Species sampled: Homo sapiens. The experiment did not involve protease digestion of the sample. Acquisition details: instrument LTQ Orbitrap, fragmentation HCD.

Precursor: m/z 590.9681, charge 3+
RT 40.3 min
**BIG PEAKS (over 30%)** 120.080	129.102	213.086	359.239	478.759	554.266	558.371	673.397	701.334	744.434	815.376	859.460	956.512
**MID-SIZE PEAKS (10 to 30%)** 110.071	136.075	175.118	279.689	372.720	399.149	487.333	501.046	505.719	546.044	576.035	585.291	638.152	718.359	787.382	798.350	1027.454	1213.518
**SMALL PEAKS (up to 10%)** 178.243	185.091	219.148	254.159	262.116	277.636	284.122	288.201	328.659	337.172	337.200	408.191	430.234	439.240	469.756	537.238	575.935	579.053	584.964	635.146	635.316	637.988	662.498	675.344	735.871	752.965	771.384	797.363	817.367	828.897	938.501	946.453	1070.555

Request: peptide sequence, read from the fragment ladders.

The uncharged mass of the precursor at m/z 590.9681 (3+) is 1769.882 Da.

y ladder, read from the C-terminal end, beginning with water plus a proton (19.018):
y1 175.118: +156.100 = R
y2 288.201: +113.083 = L/I
y3 359.239: +71.038 = A
y4 487.333: +128.094 = K
y5 558.371: +71.038 = A
y6 673.397: +115.026 = D
y7 744.434: +71.037 = A
y8 859.460: +115.026 = D
y9 956.512: +97.052 = P
y10 1070.555: +114.043 = N
Subtract the last y ion from the whole peptide (MH+): 700.33 = a stretch that the mass alone does not identify

b series, read from the N-terminus, beginning at a proton (1.007):
b2 254.159: +253.152 = a gap that fits P + R (order open)
b4 439.240: +185.081 = a gap that fits A + N, or G + Q (order open)
b5 554.266: +115.026 = D
b6 701.334: +147.068 = F
b7 815.376: +114.042 = N
b9 1027.454: +212.078 = a gap that fits D + P (order open)
b? 1213.518: +186.064 = a gap that fits W, or A + D, or E + G (order open)

Partial sequence: [gap 253.152][gap 185.081]DFNPDADAKALR. L = Leu or Ile.

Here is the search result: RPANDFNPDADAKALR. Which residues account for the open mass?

- RP: calculated 253.154, observed 253.152
- AN: calculated 185.080, observed 185.081
The whole peptide comes to 1769.881 Da, against 1769.882 measured.

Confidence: very high
Fragment assignments: 815.376 = b(7); 554.266 = b(5); 956.512 = y(9); 478.759 = y(9)(2+); 701.334 = b(6); 120.080 = immonium F; 744.434 = y(7); 558.371 = y(5); 673.397 = y(6); 859.460 = y(8); 213.086 = int PD; 359.239 = y(3); 372.720 = y(7)(2+); 487.333 = y(4); 585.291 = parent-NH3(3+); 279.689 = y(5)(2+); 787.382 = a(7); 399.149 = int PDAD; 1027.454 = b(9); 175.118 = y(1); 505.719 = b(9)-NH3(2+); 798.350 = b(7)-NH3; 1213.518 = b(11); 185.091 = int PD-CO; 469.756 = y(9)-H2O(2+); 938.501 = y(9)-H2O; 439.240 = b(4); 408.191 = b(7)(2+); 277.636 = b(5)(2+); 284.122 = int PDA; 584.964 = parent-H2O(3+); 430.234 = y(8)(2+); 537.238 = b(5)-NH3; 797.363 = b(7)-H2O; 254.159 = b(2); 337.200 = y(6)(2+); 288.201 = y(2); 262.116 = int FN; 1070.555 = y(10)